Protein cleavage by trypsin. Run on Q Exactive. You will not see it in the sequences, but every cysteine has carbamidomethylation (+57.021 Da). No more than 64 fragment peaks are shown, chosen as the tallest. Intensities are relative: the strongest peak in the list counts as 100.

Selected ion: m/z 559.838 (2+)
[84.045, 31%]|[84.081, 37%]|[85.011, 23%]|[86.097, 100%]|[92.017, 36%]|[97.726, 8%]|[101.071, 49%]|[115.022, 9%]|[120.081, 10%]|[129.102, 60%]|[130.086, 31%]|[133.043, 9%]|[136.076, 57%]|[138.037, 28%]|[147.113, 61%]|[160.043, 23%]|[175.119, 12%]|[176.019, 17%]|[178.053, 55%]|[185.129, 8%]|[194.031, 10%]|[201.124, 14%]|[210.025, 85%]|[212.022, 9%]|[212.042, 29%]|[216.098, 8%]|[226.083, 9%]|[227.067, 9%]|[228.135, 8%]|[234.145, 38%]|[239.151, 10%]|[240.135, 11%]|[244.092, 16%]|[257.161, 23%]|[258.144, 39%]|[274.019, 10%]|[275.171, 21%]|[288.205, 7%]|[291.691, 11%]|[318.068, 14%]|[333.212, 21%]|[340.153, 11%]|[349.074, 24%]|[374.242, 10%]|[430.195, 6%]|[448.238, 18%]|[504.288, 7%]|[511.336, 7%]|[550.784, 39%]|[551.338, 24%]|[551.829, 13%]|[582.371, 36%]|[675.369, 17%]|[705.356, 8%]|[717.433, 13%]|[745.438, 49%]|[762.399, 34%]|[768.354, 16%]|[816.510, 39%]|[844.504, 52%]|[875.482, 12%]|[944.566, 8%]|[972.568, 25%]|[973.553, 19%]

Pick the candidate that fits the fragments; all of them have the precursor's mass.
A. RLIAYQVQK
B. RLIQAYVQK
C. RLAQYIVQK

B, which is RLIQAYVQK. b and y ions matched in the spectrum: 6 for A, 9 for B and 6 for C.

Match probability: 99%
Matched peaks:
Imm-Q-NH3	84.05
Imm-K-NH3	84.08
Imm-L/I	86.10
Imm-Q	101.07
y1-H2O	129.10
y1-NH3	130.09
Imm-Y	136.08
y1	147.11
y2-H2O	257.16
y2-NH3	258.14
y2	275.17
b5^2	291.69
y3	374.24
b4	511.34
b5	582.37
b6	745.44
a7	816.51
b7	844.50
a8	944.57
b8	972.57